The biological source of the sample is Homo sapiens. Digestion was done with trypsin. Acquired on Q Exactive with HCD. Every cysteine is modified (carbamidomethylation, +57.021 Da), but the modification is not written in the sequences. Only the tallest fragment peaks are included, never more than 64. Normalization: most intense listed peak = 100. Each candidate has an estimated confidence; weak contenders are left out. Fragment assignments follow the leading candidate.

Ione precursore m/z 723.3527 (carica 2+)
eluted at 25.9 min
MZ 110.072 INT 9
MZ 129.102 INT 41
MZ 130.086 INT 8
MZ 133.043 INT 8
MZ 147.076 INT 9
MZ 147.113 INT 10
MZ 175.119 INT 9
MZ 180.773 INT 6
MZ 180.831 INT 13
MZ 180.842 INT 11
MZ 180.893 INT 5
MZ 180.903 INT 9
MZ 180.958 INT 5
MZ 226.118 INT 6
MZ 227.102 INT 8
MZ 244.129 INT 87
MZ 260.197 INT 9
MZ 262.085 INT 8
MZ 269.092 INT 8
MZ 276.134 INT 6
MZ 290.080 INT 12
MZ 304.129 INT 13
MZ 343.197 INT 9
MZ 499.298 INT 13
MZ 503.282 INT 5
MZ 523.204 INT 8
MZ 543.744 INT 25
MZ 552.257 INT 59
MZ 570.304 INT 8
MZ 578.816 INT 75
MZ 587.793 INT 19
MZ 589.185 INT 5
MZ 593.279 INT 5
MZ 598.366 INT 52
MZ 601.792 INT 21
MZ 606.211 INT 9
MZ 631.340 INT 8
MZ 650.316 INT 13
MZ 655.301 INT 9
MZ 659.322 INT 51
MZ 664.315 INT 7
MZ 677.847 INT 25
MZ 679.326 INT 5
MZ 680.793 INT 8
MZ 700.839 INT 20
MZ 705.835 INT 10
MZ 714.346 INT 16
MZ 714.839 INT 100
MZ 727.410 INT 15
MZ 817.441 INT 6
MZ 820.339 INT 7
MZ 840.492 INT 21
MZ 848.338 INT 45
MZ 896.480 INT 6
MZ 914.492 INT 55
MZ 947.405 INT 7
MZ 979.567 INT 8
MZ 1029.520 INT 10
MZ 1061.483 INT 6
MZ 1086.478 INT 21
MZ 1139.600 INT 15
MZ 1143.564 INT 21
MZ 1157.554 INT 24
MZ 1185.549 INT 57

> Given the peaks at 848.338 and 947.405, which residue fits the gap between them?
Delta = 99.067; match: valine (V) (residue mass 99.068).

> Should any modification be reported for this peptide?
None.

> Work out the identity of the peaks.
147.076 y1
244.129 y2
343.197 y3
499.298 y4
598.366 y5
727.410 y6
840.492 y7
578.816 y9(2+)
290.080 b2
606.211 b4
848.338 b6
947.405 b7
552.257 b8(2+)
601.792 b9(2+)
650.316 b10(2+)
226.118 y2-H2O
227.102 y2-NH3
979.567 y8-NH3
1139.600 y9-NH3
570.304 y9-NH3(2+)
589.185 b4-NH3
1086.478 b8-NH3
543.744 b8-NH3(2+)
1185.549 b9-NH3
593.279 b9-NH3(2+)
133.043 a1
262.085 a2
820.339 a6
714.346 p-H2O(2+)
714.839 p-NH3(2+)

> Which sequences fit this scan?
CECRLEVRVPQ
Est. probability: 0.99

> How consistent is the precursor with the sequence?
The m/z calculates to 723.3530, so the error is -0.5 ppm.

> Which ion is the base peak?
The ion at m/z 714.839 is p-NH3(2+), corresponding to the whole peptide after loss of ammonia.

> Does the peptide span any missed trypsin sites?
Uncut after R4 and R8; total 2.